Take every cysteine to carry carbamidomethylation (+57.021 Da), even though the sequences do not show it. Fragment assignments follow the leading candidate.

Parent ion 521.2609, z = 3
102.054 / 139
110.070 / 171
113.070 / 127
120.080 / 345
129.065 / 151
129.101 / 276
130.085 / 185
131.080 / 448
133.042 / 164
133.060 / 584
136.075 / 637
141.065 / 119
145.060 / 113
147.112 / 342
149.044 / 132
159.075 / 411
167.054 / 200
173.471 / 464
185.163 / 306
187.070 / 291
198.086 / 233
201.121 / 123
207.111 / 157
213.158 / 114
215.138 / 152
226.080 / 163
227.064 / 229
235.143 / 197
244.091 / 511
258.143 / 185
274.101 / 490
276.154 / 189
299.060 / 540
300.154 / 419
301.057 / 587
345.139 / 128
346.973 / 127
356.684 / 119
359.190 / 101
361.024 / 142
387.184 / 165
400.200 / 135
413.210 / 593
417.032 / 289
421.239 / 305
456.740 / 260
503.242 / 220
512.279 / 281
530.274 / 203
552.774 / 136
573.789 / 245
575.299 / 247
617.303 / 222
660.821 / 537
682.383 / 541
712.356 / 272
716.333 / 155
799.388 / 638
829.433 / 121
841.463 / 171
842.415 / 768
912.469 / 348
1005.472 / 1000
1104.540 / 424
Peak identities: y1 +K 147.11, y2 +E 276.15, y3 +H 413.21, y3++ 207.11, y4 +V 512.28, y6 +GL 682.38, y7 +C 842.42, y8 +Y 1005.47, y8++ 503.24, y9 +V 1104.54, y9++ 552.77, b2 +AS 159.08, b4 +GE 345.14, y1-H2O 129.10, y1-NH3 130.09, y2-H2O 258.14, b2-H2O 141.07, b3-H2O 198.09, a2 131.08, int SGE 274.10, int GEI 300.15, int SGEI 387.18, immonium E 102.05, immonium H 110.07, immonium C(cam) 133.04, immonium Y 136.08
Peptide matches:
1. ASGEIVYCGLVHEK: 0.99
Formula: C68H108N18O22S
Calculated mass: 1560.7606 Da
Source protein: 60S ribosomal protein L18a (ROHU_020228, A0A498LIH2)
Protein's organism: Labeo rohita
Observed mass: 1560.761 Da
Order not shown by the fragments: A1-S2, G3-E4, G9-L10

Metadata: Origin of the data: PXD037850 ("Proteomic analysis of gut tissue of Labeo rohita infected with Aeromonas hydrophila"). Sample origin: Labeo rohita. Sample details: material: intestine tissue; treatment: vehicle (PBS injection); time: 48 hours post infection. Protein digestion was performed with trypsin. Fragmentation by HCD; spectra measured on Orbitrap Fusion.